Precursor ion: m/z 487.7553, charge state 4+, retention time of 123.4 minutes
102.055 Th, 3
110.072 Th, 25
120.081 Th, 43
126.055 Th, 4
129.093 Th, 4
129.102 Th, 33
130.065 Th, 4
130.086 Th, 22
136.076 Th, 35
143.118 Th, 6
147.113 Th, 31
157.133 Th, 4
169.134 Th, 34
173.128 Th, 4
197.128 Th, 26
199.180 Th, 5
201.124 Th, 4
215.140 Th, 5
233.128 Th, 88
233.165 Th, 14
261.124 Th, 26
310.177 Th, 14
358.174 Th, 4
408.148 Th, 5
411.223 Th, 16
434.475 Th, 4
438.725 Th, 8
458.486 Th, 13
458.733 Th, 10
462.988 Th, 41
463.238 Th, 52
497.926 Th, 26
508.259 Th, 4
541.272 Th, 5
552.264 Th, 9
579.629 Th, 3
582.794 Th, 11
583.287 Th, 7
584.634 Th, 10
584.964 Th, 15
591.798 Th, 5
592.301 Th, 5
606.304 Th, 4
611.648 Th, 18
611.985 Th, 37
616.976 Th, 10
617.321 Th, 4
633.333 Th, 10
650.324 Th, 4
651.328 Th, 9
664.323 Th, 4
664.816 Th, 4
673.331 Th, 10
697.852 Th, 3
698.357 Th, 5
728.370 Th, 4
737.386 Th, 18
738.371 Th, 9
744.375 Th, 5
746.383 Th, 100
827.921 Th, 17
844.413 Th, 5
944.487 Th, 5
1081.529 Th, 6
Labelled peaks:
102.06 → immonium E
110.07 → immonium H
120.08 → immonium F
129.10 → y1-H2O
130.09 → y1-NH3
136.08 → immonium Y
147.11 → y1
169.13 → a2
173.13 → internal-SL-CO
197.13 → b2
201.12 → internal-SL
233.13 → internal-PY-CO
261.12 → internal-PY
310.18 → y2
358.17 → internal-PPY
411.22 → y3
438.73 → y14(4+)
462.99 → y15(4+)
463.24 → y15(4+)+i
497.93 → y12(3+)
584.63 → y14(3+)
584.96 → y14(3+)+i
591.80 → b10-H2O(2+)
592.30 → b10-NH3(2+)
616.98 → y15(3+)
633.33 → y10(2+)
697.85 → y11(2+)
698.36 → y11(2+)+i
737.39 → y12-H2O(2+)
746.38 → y12(2+)
827.92 → y13(2+)
Best match: VPPYPEVFRDSLHTYK
Confidence: 99%
Modifications: none
Molecular formula: C92H134N22O25
Calculated mass: 1946.9890 Da
Precursor mass error: +1.6 ppm
Matched intensity: 75%
Observed mass: 1946.992 Da

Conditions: The sample originates from Homo sapiens. Sample details: method: Q Exactive, LC-MS/MS. Digest: trypsin. Fragmentation mode: HCD.